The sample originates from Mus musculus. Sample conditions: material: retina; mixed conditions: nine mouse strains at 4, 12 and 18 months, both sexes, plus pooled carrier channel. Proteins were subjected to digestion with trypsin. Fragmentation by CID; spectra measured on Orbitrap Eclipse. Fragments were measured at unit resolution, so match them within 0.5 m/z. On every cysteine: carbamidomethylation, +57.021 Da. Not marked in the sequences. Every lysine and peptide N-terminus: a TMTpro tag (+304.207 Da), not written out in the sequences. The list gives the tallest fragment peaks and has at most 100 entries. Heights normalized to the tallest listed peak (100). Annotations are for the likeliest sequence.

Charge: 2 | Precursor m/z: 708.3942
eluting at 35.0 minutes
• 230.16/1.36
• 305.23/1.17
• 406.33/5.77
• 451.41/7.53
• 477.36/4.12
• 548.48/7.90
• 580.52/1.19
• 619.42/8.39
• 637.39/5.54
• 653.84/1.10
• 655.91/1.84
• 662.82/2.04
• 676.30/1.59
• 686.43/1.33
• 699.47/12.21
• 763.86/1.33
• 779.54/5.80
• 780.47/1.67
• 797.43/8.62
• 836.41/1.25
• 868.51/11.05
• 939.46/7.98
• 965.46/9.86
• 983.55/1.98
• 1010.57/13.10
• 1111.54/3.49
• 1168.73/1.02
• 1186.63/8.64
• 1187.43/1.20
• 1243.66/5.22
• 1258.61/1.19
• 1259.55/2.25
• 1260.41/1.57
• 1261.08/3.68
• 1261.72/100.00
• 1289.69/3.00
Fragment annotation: y(1) 451.41 | y(3) 637.39 | b(4) 779.54 | b(6) 965.46 | y(3)-H2O 619.42 | precursor-H2O++ 699.47 | b(4) M+1 780.47
Possible identities:
1) M[+15.9949]QAQGEK, good
Modified residues: oxidation on M1; Molecular formula: C47[13C]14H104N12[15N]4O19S; Mass error: +0.2 ppm; Explained intensity: 20%; Cleavages seen: 2 of 6; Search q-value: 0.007; Measured neutral mass: 1414.774 Da; Stretches of unproven order: M1-Q4, G5-E6